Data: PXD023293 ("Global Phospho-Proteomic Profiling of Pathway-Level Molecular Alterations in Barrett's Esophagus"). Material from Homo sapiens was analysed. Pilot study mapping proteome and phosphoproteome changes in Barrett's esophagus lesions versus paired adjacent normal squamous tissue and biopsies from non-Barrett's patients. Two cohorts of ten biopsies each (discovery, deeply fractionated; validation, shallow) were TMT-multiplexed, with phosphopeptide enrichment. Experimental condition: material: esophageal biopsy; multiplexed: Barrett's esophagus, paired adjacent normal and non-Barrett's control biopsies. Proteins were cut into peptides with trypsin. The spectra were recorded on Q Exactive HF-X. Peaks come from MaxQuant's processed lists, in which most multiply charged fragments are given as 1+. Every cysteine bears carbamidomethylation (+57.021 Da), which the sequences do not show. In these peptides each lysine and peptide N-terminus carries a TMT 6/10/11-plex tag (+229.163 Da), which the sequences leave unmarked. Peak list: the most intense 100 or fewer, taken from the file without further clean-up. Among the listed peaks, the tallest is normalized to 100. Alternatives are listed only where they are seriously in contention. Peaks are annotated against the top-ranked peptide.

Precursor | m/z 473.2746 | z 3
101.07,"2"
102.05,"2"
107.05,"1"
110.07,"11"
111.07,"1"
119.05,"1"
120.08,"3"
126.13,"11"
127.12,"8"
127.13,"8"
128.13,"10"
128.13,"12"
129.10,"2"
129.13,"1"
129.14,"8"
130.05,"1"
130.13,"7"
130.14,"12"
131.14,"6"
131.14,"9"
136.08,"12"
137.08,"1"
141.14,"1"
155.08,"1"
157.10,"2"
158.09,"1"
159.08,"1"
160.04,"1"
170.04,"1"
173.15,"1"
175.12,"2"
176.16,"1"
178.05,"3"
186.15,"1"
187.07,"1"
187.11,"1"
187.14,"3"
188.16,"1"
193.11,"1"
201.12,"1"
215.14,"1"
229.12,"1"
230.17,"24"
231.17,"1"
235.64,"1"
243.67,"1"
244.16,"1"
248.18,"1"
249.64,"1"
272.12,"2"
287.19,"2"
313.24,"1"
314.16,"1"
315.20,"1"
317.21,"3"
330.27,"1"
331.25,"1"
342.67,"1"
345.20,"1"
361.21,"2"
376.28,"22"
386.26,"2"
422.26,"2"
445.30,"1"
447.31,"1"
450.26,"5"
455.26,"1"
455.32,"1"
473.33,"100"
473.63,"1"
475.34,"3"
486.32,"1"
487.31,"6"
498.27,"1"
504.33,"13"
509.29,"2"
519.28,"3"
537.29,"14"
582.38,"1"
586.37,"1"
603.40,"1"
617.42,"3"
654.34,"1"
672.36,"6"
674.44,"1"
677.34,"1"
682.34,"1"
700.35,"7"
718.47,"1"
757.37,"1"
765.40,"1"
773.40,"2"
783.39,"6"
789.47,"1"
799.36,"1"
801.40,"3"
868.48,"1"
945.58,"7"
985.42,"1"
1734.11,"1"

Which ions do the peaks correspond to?
y1 376.28, y2 504.33, y3 617.42, y4 718.47, b1 287.19, b2 450.26, b3 537.29, b4 700.35, b5 801.40, y2-H2O 486.32, y2-NH3 487.31, y2-NH3++ 244.16, b3-H2O 519.28, b4-H2O 682.34, b5-H2O 783.39, a2 422.26, a3 509.29, a4 672.36, a5 773.40, TL-CO internal 187.14, TL internal 215.14, imm(Q) 101.07, imm(Y) 136.08, cleaved tag 230.17, reporter 126.13, reporter 127.12, reporter 127.13, reporter 128.13, reporter 128.13, reporter 129.13, reporter 129.14, reporter 130.13, reporter 130.14, reporter 131.14, reporter 131.14, imm(Y) isotope 137.08, cleaved tag isotope 231.17

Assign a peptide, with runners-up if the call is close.
1. GYSYTLQK, probability 99%

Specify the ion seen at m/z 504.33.
m/z 504.33 is assigned as y2, that is, the last 2 residues (QK), charge 1+.